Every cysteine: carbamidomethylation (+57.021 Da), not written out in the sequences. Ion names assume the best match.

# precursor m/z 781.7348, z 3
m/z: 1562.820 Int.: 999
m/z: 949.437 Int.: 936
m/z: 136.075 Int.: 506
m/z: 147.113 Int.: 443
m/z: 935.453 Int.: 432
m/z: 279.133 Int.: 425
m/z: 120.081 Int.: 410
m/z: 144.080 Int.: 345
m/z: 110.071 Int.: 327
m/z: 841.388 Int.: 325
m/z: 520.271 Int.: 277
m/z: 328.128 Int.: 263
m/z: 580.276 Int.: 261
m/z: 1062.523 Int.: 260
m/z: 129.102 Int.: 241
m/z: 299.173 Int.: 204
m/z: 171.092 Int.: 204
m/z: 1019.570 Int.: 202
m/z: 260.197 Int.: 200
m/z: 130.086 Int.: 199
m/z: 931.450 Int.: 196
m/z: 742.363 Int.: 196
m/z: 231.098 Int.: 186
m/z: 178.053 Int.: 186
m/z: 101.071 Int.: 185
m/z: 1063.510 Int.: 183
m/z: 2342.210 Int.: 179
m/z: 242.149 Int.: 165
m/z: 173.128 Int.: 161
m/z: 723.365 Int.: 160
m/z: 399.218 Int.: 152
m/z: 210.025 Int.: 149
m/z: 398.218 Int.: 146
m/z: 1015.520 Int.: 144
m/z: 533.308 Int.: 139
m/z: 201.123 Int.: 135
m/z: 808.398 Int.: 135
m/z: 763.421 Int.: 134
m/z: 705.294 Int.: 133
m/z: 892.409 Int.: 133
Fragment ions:
| m/z | ion |
|---|---|
| 147.113 | y1 |
| 520.271 | y4 |
| 892.409 | y8 |
| 949.437 | y9 |
| 1062.523 | y10 |
| 201.123 | b2 |
| 742.363 | b7 |
| 129.102 | y1-H2O |
| 130.086 | y1-NH3 |
| 1063.510 | y20-NH3 2+ |
| 173.128 | a2 |
| 299.173 | int. INA |
| 101.071 | immonium Q |
| 120.081 | immonium F |
Likeliest peptide: ISNINAEIQQGLLGGNNSPEFK, 0.90
PTMs: none | Cleavages seen: 7 of 21 | Protein match: Sperm equatorial segment protein 1 (Spesp1, Q9D5A0) | Organism: Mus musculus | Precursor neutral mass: 2342.183 Da | Order taken from the database: I1-S2, N3-E7, I8-L12, G15-S18, P19-F21

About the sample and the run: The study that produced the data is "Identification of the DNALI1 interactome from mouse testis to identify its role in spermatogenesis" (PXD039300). In terms of species, the sample is from Mus musculus. Anti-DNALI1 immunoprecipitation from mouse testis was analysed by LC-MS/MS to identify DNALI1-interacting proteins during spermatogenesis. Testis from Dnali1 knockout mice served as the negative control for the wild-type pull-down. Experimental condition: material: testis; genotype: Dnali1 knockout; treatment: anti-DNALI1 immunoprecipitation; extract: anti-DNALI1 immunoprecipitate; method: Orbitrap Fusion HCD DDA. Enzymatic digestion was performed using trypsin. These are deconvoluted peaks, so an ion of higher charge, the precursor included, can appear at its 1+ m/z.